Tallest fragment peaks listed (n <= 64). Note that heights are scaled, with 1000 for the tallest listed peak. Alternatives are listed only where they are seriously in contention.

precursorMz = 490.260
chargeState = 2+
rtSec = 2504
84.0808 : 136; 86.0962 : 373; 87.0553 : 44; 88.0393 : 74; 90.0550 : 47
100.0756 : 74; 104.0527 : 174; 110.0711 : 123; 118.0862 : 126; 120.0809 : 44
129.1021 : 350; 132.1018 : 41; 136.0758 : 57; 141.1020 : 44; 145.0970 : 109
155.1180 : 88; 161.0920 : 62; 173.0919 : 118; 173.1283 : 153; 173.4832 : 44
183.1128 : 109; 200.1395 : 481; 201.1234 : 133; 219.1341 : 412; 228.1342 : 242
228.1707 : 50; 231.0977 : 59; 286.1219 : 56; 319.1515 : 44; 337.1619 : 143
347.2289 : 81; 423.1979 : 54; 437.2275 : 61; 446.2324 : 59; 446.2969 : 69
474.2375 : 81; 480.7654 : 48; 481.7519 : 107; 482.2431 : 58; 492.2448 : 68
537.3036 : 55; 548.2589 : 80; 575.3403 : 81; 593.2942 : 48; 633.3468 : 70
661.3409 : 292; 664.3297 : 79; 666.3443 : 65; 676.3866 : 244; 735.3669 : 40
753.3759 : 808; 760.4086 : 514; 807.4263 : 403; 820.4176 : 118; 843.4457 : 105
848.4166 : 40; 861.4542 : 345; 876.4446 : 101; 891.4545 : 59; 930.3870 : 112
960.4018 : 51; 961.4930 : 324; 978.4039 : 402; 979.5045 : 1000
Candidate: ATMTEVKSL - very strong
Molecular formula: C41H74N10O15S | Calculated mass: 978.5056 Da | Explained intensity: 26% | Bonds covered: 7 of 8 | From protein: Serine-threonine kinase receptor-associated protein (STRAP, Q9Y3F4) | Protein positions: 172-180 | Species: Homo sapiens | Observed mass: 978.505 Da | Residues the ladder does not order: A1-T2
Explained peaks: 84.0808 [K-NH3 immonium], 86.0962 [L/I immonium], 104.0527 [M immonium], 132.1018 [y1], 145.0970 [a2], 173.0919 [b2], 201.1234 [y2-H2O], 219.1341 [y2], 286.1219 [b3-H2O], 347.2289 [y3], 446.2324 [y8-NH3++], 446.2969 [y4], 575.3403 [y5], 676.3866 [y6], 807.4263 [y7], 848.4166 [b8], 891.4545 [y8-NH3]
Apparently also in the isolation window: NLSEKFTAA, charge 2, m/z 490.76; its peaks: 90.0550 [y1], 161.0920 [y2], 228.1342 [b2], 537.3036 [y5], 666.3443 [y6], 753.3759 [y7], 820.4176 [b7]

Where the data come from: The sample analysed here came from Homo sapiens. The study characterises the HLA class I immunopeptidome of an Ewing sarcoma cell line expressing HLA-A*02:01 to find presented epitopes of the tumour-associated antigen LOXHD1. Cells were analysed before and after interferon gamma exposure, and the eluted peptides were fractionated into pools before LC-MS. Experimental condition: run type: fraction series; strain: SK-N-MC expressing HLA-A*02:01; material: cells; health: Ewing sarcoma; treatment: untreated; extract: HLA class I peptides (bb7.2 immunoprecipitation); fraction: 5. A protease was not used on the sample before the peptides were measured. What were the spectra measured on? Orbitrap Fusion.